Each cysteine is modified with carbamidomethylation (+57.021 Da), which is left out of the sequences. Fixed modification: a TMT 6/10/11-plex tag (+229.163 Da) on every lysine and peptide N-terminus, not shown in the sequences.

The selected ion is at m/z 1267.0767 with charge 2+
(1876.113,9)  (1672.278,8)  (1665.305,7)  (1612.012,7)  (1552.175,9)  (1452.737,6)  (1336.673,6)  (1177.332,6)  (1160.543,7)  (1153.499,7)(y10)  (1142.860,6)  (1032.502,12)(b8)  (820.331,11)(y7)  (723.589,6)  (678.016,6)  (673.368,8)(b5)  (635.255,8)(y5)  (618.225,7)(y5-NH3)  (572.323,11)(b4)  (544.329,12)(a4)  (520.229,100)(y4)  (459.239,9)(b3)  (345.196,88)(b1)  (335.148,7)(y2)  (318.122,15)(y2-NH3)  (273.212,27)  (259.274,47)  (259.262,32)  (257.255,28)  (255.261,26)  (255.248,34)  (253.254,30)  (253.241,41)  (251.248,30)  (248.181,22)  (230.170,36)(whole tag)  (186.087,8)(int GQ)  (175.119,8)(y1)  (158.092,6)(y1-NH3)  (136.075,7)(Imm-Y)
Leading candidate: N(deam)GGLTTEEQYGGYLGQDGQCR (prob. 99%)
PTMs: deamidation on N1 | Elemental formula: C102[13C]4H162N29[15N]O40S | Theoretical neutral mass: 2532.1390 Da | Mass error: -0.1 ppm | Bonds covered: 11 of 20

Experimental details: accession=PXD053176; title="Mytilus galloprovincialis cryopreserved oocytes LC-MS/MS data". The biological source of the sample is Mytilus galloprovincialis. Recorded for this sample: material: oocytes; multiplexed conditions: seawater control, DMSO 1.5 M, ethylene glycol 1.5 M, each cryoprotectant with flash freezing or monitored slow freezing; fraction: 1. Peptides were generated by digestion with trypsin. Instrument = LTQ Orbitrap Elite.